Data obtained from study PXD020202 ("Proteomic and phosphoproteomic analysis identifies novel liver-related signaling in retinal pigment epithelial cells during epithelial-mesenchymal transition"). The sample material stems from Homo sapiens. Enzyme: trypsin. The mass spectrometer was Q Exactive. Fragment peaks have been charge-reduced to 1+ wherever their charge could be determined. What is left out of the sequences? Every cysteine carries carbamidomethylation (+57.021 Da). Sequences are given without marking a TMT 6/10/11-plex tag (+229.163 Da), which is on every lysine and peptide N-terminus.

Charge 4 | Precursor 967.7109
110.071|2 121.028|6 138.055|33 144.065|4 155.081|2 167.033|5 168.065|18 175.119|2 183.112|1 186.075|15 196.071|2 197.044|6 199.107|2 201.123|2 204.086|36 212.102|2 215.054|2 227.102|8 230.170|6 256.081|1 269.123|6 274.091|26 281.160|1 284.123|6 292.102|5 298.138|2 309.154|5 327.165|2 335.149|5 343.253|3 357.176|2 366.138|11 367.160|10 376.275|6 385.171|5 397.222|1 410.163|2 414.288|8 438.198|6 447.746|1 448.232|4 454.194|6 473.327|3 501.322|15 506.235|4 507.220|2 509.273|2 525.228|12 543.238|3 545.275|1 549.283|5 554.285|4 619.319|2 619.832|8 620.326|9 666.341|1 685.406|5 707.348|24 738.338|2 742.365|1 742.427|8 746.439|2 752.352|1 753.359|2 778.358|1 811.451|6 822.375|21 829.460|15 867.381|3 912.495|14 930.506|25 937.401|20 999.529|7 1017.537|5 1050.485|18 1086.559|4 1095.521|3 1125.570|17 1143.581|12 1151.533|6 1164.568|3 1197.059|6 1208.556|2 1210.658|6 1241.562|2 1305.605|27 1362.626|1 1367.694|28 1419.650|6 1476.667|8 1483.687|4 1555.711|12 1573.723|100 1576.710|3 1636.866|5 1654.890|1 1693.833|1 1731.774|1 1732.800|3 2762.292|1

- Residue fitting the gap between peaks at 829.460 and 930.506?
  Gap 101.046: threonine (T), residue mass 101.048.

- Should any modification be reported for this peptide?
  Yes, the peptide carries phosphorylation on S10.

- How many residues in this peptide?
  38 amino acid residues.

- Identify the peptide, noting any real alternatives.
  LASPSGSTSS[+79.9663]GLEVVAPEGTSAPGGGPGTLDDSATICR
Match probability: 98%

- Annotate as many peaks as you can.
  m/z 1573.723: y16
m/z 1305.605: y12
m/z 930.506: b8
m/z 707.348: y6
m/z 822.375: y7
m/z 937.401: y8
m/z 1050.485: y9
m/z 501.322: b3
m/z 829.460: b7
m/z 912.495: b8-H2O
m/z 1143.581: b11-H3PO4
m/z 1555.711: y16-H2O
m/z 742.427: b6
m/z 227.102: int. PE
m/z 414.288: b2
m/z 1476.667: y15
m/z 999.529: b9-H2O
m/z 269.123: int. PGGG
m/z 230.170: whole tag
m/z 1419.650: y14
m/z 1151.533: y10
m/z 811.451: b7-H2O
m/z 284.123: int. PEG
m/z 685.406: b5
m/z 1017.537: b9
m/z 385.171: int. PEGT
m/z 335.149: y2
m/z 549.283: y4
m/z 1086.559: b10-H3PO4
m/z 1483.687: b13
m/z 448.232: y3
m/z 343.253: b1
m/z 473.327: a3
m/z 543.238: int. PEGTSA
m/z 175.119: y1
m/z 155.081: int. PG
m/z 1208.556: y11
m/z 298.138: int. APE
m/z 199.107: int. PE-CO
m/z 1241.562: b11
m/z 357.176: int. TSAP
m/z 212.102: int. PGG
m/z 1362.626: y13
m/z 1654.890: b16-H3PO4
m/z 778.358: y16-H2O(2+)

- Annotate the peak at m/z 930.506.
  You are looking at b8 at m/z 930.506, which corresponds to the first 8 residues (LASPSGST), charge 1+.

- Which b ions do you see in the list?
  b1, b2, b3, b5, b6, b7, b8, b9, b11 and b13.